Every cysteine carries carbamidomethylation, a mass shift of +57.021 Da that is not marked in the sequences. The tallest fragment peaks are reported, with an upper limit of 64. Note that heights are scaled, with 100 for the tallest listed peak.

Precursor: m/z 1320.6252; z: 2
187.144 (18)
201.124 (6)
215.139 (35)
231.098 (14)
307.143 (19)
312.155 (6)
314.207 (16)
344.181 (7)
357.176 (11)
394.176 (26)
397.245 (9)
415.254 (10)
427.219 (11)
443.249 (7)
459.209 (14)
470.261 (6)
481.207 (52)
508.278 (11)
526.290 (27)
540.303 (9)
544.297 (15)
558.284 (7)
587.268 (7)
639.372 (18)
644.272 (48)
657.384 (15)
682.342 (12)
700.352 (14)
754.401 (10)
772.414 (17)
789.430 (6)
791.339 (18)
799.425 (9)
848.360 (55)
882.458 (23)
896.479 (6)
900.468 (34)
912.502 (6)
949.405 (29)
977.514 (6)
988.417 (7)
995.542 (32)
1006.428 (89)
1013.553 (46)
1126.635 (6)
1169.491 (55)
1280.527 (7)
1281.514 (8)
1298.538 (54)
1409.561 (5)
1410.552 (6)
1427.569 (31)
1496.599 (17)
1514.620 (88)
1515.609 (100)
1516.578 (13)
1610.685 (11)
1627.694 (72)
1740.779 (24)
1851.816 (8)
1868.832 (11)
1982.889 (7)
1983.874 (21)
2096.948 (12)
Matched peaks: 187.144 [a2]; 201.124 [int(VT)]; 215.139 [b2]; 231.098 [int(TE)]; 307.143 [y2]; 314.207 [b3]; 344.181 [int(TEL)]; 357.176 [int(LDQ)]; 394.176 [y3]; 397.245 [b4-H2O]; 415.254 [b4]; 443.249 [int(LVTE)]; 459.209 [int(TELD)]; 470.261 [int(LDQL)]; 481.207 [y4]; 526.290 [b5-H2O]; 544.297 [b5]; 639.372 [b6-H2O]; 644.272 [y5]; 657.384 [b6]; 754.401 [b7-H2O]; 772.414 [b7]; 791.339 [y6]; 848.360 [y7]; 882.458 [b8-H2O]; 900.468 [b8]; 949.405 [y8]; 988.417 [y9-H2O]; 995.542 [b9-H2O]; 1006.428 [y9]; 1013.553 [b9]; 1126.635 [b10]; 1169.491 [y10]; 1280.527 [y11-H2O]; 1281.514 [y11-NH3]; 1298.538 [y11]; 1409.561 [y12-H2O]; 1410.552 [y12-NH3]; 1427.569 [y12]; 1496.599 [y13-H2O]; 1514.620 [y13]; 1627.694 [y14]; 1740.779 [y15]; 1851.816 [y16-NH3]; 1868.832 [y16]; 1983.874 [y17]; 2096.948 [y18]
Possible peptides: {"TLVTELDQLISEEYGTGFYSSCK": "very strong, 99%"}
Chemical formula: C116H178N26O42S
Monoisotopic mass: 2639.2313 Da
Explained intensity: 83%
Cleavages seen: 20 of 22
Protein match: SSD domain-containing protein (SMACR_00676, A0A8S8ZV52)
Species: Sordaria macrospora
Neutral mass: 2639.236 Da
Stretches of unproven order: T1-L2, C22-K23

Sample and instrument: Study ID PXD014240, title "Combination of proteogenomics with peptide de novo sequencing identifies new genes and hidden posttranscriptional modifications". Organism of origin: Sordaria macrospora. Sample details: strain: R19027 (wild type); genotype: wild type; genome: PRJNA391581; material: mycelium; time: 7 days; medium: BMM liquid medium; method: trypsin digestion, pH 8. Proteolysis was carried out with trypsin.